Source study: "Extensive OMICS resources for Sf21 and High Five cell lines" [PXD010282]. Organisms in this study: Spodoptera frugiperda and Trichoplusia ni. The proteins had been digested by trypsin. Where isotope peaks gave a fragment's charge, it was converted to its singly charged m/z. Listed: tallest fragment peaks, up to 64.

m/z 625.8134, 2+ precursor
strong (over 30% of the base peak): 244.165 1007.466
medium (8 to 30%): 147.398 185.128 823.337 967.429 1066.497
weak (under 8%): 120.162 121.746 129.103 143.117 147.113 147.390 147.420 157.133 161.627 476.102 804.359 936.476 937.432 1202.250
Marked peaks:
- 147.11: y1 +K
- 244.17: y2 +P
- 804.36: y6
- 967.43: y7 +Y
- 1066.50: y8 +V
- 185.13: b2 +IA
- 1007.47: b8
- 129.10: y1-H2O
- 157.13: a2
Ranked matches:
#1 IAVYC(+57.02)ERDPK (prob. 0.99)
Chemical formula: C54H87N15O17S; Precursor error: -0.2 ppm; Share of listed intensity explained: 75%; Protein match: Glyceraldehyde-3-phosphate dehydrogenase (LOC113509001, A0A2H4WW83); Organism: Trichoplusia ni; Order not fixed by the main ion series: I1-A2, C5-D8